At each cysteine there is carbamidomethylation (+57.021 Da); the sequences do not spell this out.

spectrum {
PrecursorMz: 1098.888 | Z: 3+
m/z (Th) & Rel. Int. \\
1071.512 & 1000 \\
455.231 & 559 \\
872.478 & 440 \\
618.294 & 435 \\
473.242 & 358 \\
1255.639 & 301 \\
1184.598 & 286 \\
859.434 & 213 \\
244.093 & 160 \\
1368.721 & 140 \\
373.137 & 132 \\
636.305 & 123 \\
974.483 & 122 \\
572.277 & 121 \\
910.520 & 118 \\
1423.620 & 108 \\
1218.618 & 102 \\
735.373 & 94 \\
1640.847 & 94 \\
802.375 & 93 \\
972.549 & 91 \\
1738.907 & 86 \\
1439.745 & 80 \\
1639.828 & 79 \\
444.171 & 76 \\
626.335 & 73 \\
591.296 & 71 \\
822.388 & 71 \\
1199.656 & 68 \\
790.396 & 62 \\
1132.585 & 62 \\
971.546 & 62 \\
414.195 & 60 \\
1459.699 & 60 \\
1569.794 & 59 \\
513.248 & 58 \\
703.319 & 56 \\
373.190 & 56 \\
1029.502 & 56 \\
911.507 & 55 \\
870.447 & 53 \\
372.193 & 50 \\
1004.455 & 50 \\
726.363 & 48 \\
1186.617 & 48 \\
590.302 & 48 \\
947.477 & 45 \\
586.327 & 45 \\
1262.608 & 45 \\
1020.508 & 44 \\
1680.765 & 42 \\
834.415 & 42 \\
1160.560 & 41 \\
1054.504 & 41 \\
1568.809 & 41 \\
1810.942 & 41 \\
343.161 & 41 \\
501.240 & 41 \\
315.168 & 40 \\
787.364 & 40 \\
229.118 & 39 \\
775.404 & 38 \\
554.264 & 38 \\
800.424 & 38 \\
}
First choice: [Gln->pyro-Glu]-QFLTYVSAGPFQYAVAEALALPDSYYTGLR - strong
Modifications: cyclisation to pyroglutamate on the N-terminus; Formula: C156H224N34O45; Intensity explained: 54%; Cleavages seen: 13 of 29; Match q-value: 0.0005; Protein: N-succinyldiaminopimelate aminotransferase DapC (dapC, A0ABY3Z2N7); Position in protein: 268-297; Taxon: Streptomyces rimosus; Neutral mass: 3293.642 Da
Peak identities:
- 315.168: int. VSAG
- 372.193: b3
- 373.190: int. PFQ
- 455.231: b4-H2O
- 473.242: b4
- 618.294: b5-H2O
- 636.305: b5
- 735.373: b6
- 859.434: y7
- 1029.502: b10-H2O
- 1071.512: y9
- 1184.598: y10
- 1255.639: y11
- 1368.721: y12
- 1439.745: y13
- 1568.809: y14
- 1639.828: y15
- 1738.907: y16

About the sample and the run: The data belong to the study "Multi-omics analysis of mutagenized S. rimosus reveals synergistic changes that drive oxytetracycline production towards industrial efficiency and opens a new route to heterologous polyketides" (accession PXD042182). Sample species: Streptomyces rimosus subsp. rimosus. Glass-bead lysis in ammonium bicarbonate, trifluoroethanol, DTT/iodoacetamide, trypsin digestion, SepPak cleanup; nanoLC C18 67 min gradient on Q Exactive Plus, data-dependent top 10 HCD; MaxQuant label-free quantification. The sample: material: cells. Enzymatic digestion was performed using trypsin. Charge deconvolution was applied to those fragments whose charge was readable.